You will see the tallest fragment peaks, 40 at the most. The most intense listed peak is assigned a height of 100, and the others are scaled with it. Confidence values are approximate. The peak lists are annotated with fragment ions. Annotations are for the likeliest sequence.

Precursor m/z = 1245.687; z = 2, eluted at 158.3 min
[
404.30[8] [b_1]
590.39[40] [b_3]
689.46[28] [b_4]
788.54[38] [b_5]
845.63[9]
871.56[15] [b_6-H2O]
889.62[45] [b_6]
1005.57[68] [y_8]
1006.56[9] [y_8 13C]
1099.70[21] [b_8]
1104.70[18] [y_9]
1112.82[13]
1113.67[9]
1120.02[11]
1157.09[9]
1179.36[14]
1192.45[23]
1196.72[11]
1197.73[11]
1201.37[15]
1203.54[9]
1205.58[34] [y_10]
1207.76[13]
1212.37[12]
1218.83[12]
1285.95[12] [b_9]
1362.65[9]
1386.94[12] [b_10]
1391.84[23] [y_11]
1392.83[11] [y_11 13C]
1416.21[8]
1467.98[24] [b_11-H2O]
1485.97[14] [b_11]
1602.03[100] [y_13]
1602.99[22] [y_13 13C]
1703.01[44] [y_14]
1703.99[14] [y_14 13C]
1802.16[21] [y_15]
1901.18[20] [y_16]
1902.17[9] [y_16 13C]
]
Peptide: [+304.2071]-VADVVTPLWTVPYAEQLER (very high, 99%)
Chemical formula: C109[13C]7H181N25[15N]2O33
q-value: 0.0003
Source protein: tRNA (uracil-5-)-methyltransferase homolog A (TRMT2A, Q8IZ69)
Neutral mass: 2489.359 Da
Order not fixed by the main ion series: A2-D3, P7-L8, P12-R19

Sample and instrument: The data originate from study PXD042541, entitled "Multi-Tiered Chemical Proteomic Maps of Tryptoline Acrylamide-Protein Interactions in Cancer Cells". The analysed material came from Homo sapiens. Sample details: strain: Ramos; material: cells. For digestion, trypsin was used. Fragmentation: CID. Low-resolution MS/MS; allow 0.5 m/z on fragment masses.